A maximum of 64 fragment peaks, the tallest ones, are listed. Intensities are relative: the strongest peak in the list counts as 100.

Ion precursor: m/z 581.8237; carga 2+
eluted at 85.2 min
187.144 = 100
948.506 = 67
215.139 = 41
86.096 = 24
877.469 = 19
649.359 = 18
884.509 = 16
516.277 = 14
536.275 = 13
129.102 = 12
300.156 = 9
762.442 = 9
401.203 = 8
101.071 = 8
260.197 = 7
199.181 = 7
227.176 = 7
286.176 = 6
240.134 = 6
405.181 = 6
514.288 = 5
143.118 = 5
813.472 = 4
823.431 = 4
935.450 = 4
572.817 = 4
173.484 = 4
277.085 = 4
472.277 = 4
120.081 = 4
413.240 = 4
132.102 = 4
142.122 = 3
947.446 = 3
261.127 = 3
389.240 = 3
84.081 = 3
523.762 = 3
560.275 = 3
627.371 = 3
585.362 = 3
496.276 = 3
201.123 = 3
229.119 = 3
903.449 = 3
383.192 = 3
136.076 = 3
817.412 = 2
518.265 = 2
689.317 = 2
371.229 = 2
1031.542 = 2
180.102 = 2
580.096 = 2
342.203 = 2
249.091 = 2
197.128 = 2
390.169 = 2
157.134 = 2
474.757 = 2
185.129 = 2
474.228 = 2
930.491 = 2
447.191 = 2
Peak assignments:
| m/z | ion |
|---|---|
| 84.081 | immonium K-NH3 |
| 86.096 | immonium L/I |
| 132.102 | y1 |
| 157.134 | internal LA-CO |
| 185.129 | internal LA |
| 187.144 | a2 |
| 197.128 | b2-H2O |
| 199.181 | internal II-CO |
| 201.123 | internal DI-CO |
| 215.139 | b2 |
| 227.176 | internal II |
| 229.119 | internal DI |
| 249.091 | internal M(+15.99)E-CO |
| 260.197 | y2 |
| 261.127 | internal IM(+15.99) |
| 277.085 | internal M(+15.99)E |
| 286.176 | b3 |
| 300.156 | internal LAD |
| 342.203 | internal DII |
| 371.229 | y3-H2O |
| 383.192 | b4-H2O |
| 389.240 | y3 |
| 390.169 | internal IM(+15.99)E |
| 401.203 | b4 |
| 405.181 | internal M(+15.99)EK |
| 413.240 | internal LADI |
| 472.277 | y4-CH4SO |
| 474.757 | y8++ |
| 496.276 | b5-H2O |
| 514.288 | b5 |
| 516.277 | b9++ |
| 518.265 | y4-H2O |
| 536.275 | y4 |
| 572.817 | prec-H2O++ |
| 585.362 | y5-CH4SO |
| 627.371 | b6 |
| 649.359 | y5 |
| 762.442 | y6 |
| 813.472 | y7-CH4SO |
| 877.469 | y7 |
| 884.509 | y8-CH4SO |
| 903.449 | b8 |
| 930.491 | y8-H2O |
| 948.506 | y8 |
| 1031.542 | b9 |
Proposed sequence: TLADIIM(+15.99)EKL
Probability correct: 0.99
Modified residues: oxidation on M7
Formula: C51H91N11O17S
Calculated monoisotopic mass: 1161.6315 Da
Precursor error: +1.1 ppm
Explained intensity: 86%
Bonds covered: 8 of 9
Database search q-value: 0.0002
Protein: Bystin (BYSL, Q13895)
Taxon: Homo sapiens
Order not fixed by the main ion series: T1-L2

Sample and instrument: Sample from Homo sapiens. Sample conditions: run type: fraction series; strain: SK-N-MC expressing HLA-A*02:01; material: cells; health: Ewing sarcoma; treatment: interferon gamma; dose: 100 IU/mL; time: 24 h; extract: HLA class I peptides (bb7.2 immunoprecipitation); fraction: 2. Protease treatment was omitted before the peptides were measured. MS instrument: Orbitrap Fusion | fragmentation: HCD.